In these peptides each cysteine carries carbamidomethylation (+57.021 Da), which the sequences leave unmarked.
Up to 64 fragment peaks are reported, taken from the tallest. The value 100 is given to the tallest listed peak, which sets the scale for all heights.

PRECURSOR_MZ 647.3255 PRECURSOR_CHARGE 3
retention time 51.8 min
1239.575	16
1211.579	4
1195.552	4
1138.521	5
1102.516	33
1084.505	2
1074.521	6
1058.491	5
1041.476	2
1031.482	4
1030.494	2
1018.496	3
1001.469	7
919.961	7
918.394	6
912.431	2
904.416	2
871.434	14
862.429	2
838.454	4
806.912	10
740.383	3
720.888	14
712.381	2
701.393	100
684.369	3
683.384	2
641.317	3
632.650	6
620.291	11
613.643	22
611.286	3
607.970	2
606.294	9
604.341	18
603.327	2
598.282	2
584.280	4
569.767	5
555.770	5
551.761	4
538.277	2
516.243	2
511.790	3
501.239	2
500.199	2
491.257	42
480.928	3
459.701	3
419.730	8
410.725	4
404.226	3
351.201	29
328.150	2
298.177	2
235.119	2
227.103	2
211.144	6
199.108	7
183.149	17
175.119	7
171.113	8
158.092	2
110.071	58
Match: TPEGDFRDIAHPISSAAR - 99%
Modified residues: none
Chemical formula: C83H130N26O28
Backbone bonds with an ion: 12 of 17
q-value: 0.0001
Species: Dehalobacter restrictus
Neutral mass: 1938.955 Da
Peaks accounted for: 110.071 is immonium H; 158.092 is y1-17; 171.113 is a2; 175.119 is y1; 183.149 is int(PI-28); 199.108 is b2; 211.144 is int(PI); 227.103 is int(PE); 235.119 is int(HP); 298.177 is int(PIS); 328.150 is b3; 351.201 is y7^2; 404.226 is y4; 410.725 is y8-18^2; 419.730 is y8^2; 459.701 is b8^2; 491.257 is y5; 500.199 is b5; 511.790 is y10^2; 516.243 is b9^2; 538.277 is y15^3; 551.761 is b10^2; 604.341 is y6; 611.286 is b11-18^2; 613.643 is y17^3; 620.291 is b11^2; 641.317 is precursor-18^3; 683.384 is y7-18; 684.369 is y7-17; 701.393 is y7; 712.381 is y13-17^2; 720.888 is y13^2; 806.912 is y15^2; 838.454 is y8; 862.429 is y16-18^2; 871.434 is y16^2; 918.394 is b8; 919.961 is y17^2; 1031.482 is b9; 1074.521 is a10; 1084.505 is b10-18; 1102.516 is b10; 1211.579 is a11; 1239.575 is b11

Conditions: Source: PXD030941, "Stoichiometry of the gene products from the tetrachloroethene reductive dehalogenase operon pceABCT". Organism of origin: Dehalobacter restrictus. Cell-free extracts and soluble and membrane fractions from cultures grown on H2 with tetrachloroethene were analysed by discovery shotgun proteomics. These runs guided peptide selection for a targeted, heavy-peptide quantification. Enzymatic digestion was performed using trypsin. Spectra from Orbitrap Exploris 480, fragmentation method HCD.